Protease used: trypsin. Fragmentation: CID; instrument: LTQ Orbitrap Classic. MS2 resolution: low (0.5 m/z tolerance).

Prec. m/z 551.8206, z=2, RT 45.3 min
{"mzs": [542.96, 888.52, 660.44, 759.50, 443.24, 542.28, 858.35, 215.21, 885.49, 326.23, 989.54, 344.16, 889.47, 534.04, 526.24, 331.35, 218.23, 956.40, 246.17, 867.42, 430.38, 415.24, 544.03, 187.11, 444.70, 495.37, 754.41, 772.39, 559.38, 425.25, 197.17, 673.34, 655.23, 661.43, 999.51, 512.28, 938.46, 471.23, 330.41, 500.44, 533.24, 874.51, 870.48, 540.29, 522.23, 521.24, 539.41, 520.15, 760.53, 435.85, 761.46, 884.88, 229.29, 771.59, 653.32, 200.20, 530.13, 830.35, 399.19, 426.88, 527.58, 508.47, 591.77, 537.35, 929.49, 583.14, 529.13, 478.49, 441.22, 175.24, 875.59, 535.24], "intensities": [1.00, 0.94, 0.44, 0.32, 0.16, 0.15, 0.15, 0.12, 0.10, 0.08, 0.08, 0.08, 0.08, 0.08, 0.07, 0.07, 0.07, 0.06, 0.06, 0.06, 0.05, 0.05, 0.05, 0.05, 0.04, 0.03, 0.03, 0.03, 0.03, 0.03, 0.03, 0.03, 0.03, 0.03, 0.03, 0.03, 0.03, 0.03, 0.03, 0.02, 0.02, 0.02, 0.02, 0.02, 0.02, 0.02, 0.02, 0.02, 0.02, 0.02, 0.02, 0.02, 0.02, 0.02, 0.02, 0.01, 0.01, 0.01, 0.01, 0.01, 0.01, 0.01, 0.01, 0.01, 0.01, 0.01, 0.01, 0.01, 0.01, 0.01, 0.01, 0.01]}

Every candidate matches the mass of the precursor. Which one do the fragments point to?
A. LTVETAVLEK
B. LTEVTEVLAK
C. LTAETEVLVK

LTEVTEVLAK, choice B. Count the b and y ions that match: 11 for A, 19 for B and 8 for C.

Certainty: 0.99
Matched peaks:
- prec-H2O²⁺, 542.96
- y8, 888.52
- y6, 660.44
- y7, 759.50
- b4, 443.24
- y5-NH3, 542.28
- b2, 215.21
- b8, 885.49
- b3-H2O, 326.23
- y9, 989.54
- b3, 344.16
- y8 isotope, 889.47
- b5-H2O, 526.24
- y3, 331.35
- y2, 218.23
- b9, 956.40
- b8-H2O, 867.42
- y4, 430.38
- a4, 415.24
- a2, 187.11
- y9²⁺, 495.37
- b7-H2O, 754.41
- b7, 772.39
- y5, 559.38
- b4-H2O, 425.25
- b2-H2O, 197.17
- b6, 673.34
- y6 isotope, 661.43
- b9-H2O, 938.46
- y8-H2O, 870.48
- y7 isotope, 760.53